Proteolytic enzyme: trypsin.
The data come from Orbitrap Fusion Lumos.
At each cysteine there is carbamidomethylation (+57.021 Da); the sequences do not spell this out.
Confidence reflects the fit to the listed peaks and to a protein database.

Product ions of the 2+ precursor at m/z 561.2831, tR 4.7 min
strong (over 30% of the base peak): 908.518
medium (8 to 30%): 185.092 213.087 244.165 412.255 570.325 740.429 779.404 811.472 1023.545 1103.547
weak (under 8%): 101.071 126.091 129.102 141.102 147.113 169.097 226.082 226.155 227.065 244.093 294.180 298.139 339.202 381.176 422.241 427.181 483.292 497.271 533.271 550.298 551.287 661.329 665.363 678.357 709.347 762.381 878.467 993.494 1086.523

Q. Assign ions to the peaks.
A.
147.113: y1+ +K
294.180: y2+ +F
422.241: y3+ +Q
550.298: y4+ +Q
678.357: y5+ +Q
779.404: y6+ +T
878.467: y7+ +V
993.494: y8+ +D
244.093: b2+ +QD
129.102: y1-H2O+
533.271: y4-NH3+
661.329: y5-NH3+
762.381: y6-NH3+
226.082: b2-H2O+
227.065: b2-NH3+
427.181: b4-NH3+
101.071: a1+

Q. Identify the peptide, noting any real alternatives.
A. QDVTQQQFK (99%)

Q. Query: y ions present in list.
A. y1, y2, y3, y4, y5, y6, y7 and y8.